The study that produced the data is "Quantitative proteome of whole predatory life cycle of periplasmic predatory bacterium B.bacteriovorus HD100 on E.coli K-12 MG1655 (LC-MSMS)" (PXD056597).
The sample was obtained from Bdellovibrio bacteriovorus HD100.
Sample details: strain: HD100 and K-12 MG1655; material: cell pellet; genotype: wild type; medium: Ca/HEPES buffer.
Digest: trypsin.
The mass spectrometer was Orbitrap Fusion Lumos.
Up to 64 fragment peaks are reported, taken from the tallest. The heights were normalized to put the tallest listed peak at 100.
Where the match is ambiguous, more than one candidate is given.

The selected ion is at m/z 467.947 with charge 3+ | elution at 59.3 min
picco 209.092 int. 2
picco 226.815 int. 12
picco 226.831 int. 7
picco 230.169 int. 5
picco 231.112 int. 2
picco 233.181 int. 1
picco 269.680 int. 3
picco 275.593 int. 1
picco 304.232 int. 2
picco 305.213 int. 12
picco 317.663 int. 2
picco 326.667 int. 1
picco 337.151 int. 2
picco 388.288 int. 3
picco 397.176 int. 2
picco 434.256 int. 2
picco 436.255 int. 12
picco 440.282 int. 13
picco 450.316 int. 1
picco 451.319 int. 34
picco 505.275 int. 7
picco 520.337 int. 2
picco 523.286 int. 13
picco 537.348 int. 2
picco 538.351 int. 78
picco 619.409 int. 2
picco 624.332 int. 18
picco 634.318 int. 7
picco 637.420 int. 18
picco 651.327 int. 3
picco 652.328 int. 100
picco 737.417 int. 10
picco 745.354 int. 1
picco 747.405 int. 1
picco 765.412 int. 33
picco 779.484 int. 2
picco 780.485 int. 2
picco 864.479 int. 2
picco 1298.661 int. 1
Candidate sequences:
* (tmtpro)-MSEIVSK(tmtpro) (0.99)
Modifications: a TMTpro tag on the N-terminus and a TMTpro tag on K7
Backbone bonds with an ion: 6 of 6
Source protein: Threonine--tRNA ligase (thrS, Q6MML0)
Species: Bdellovibrio bacteriovorus
Neutral mass: 1400.819 Da
Stretches of unproven order: none
Fragment assignments: 269.680 [y2++], 305.213 [whole tag], 436.255 [b1], 451.319 [y1], 505.275 [b2-H2O], 520.337 [y2-H2O], 523.286 [b2], 538.351 [y2], 619.409 [y3-H2O], 624.332 [a3], 634.318 [b3-H2O], 637.420 [y3], 652.328 [b3], 737.417 [a4], 747.405 [b4-H2O], 765.412 [b4], 864.479 [b5]